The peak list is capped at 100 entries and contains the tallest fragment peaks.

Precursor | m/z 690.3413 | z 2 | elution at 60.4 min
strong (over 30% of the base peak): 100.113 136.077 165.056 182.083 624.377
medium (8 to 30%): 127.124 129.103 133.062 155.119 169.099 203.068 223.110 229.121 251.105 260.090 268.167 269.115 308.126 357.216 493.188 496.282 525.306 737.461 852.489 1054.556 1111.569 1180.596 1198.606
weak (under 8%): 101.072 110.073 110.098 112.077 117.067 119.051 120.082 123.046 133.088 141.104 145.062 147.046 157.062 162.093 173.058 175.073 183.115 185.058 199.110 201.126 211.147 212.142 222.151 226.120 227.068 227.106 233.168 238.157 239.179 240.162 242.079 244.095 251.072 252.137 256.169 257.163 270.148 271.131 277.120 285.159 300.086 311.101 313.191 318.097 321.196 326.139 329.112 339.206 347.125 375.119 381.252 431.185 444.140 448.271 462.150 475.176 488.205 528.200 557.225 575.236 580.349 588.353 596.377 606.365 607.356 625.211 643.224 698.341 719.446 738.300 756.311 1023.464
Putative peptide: (+26)-KTTPAVLDSDGSY
Probability correct: 90%
Theoretical neutral mass: 1378.6616 Da; Share of listed intensity explained: 66%; Cleavages seen: 10 of 12; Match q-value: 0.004
Fragment ions:
182.083 y1
269.115 y2
326.139 y3
528.200 y5
643.224 y6
756.311 y7
1023.464 y10
155.119 b1
256.169 b2
357.216 b3
525.306 b5
624.377 b6
737.461 b7
852.489 b8
1054.556 b10
1111.569 b11
1198.606 b12
251.105 y2-H2O
308.126 y3-H2O
625.211 y6-H2O
738.300 y7-H2O
238.157 b2-H2O
339.206 b3-H2O
606.365 b6-H2O
607.356 b6-NH3
719.446 b7-H2O
1180.596 b12-H2O
127.124 a1
596.377 a6
117.067 internal-GS-CO
141.104 internal-PA-CO
145.062 internal-GS
169.099 internal-PA
173.058 internal-DG
175.073 internal-DS-CO
185.058 internal-DS-H2O
199.110 internal-TP
201.126 internal-LD-CO
203.068 internal-DS
229.121 internal-LD
242.079 internal-SDG-H2O
252.137 internal-TPA-H2O
260.090 internal-SDG
268.167 internal-PAV
270.148 internal-TPA
300.086 internal-DSD-H2O
318.097 internal-DSD
347.125 internal-SDGS
375.119 internal-DSDG
381.252 internal-PAVL
496.282 internal-PAVLD
136.077 immonium Y

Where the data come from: Sample: Oryctolagus sp. 'Rabbit_OD'. The sample: material: purified SUMO-remnant antibody; treatment: cross-linked with NQTGG peptide (DSS). The proteins underwent chymotrypsin digestion.